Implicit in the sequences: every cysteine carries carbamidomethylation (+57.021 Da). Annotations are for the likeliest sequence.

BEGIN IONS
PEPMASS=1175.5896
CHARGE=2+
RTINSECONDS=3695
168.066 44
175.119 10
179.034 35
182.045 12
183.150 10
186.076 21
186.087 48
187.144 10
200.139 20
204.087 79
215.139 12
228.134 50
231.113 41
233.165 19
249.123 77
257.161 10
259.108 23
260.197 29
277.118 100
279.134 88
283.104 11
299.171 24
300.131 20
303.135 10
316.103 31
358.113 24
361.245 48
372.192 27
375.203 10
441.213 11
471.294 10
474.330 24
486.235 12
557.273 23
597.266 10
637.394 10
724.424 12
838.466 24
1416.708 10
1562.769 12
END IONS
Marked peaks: 260.20 -> y2 +LK, 361.25 -> y3 +T, 474.33 -> y4 +I, 637.39 -> y5 +Y, 724.42 -> y6 +S, 838.47 -> y7 +N, 1562.77 -> y13, 277.12 -> b2 +EF, 259.11 -> b2-H2O, 372.19 -> b3-H2O, 486.24 -> b4-H2O, 557.27 -> b5-H2O, 249.12 -> a2, 186.09 -> internal-AGG, 299.17 -> internal-LNA, 300.13 -> internal-NAGG, 375.20 -> internal-FLN
Match: EFLNAGGVFSDDFINSYITLK [0.90]
Modified residues: none; Formula: C109H160N24O34; Theoretical neutral mass: 2349.1529 Da; Bonds covered: 8 of 20; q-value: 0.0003; Precursor neutral mass: 2349.165 Da; Residues the ladder does not order: E1-F2, L3-V8, F9-I14, L20-K21

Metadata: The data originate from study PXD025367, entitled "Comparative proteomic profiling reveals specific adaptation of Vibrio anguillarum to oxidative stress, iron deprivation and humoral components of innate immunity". Derived from Vibrio anguillarum. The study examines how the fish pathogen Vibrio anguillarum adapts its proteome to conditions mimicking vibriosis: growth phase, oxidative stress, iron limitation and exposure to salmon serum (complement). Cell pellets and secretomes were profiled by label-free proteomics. Proteins were subjected to digestion with trypsin. Instrument used: Q Exactive. Fragmentation used: HCD.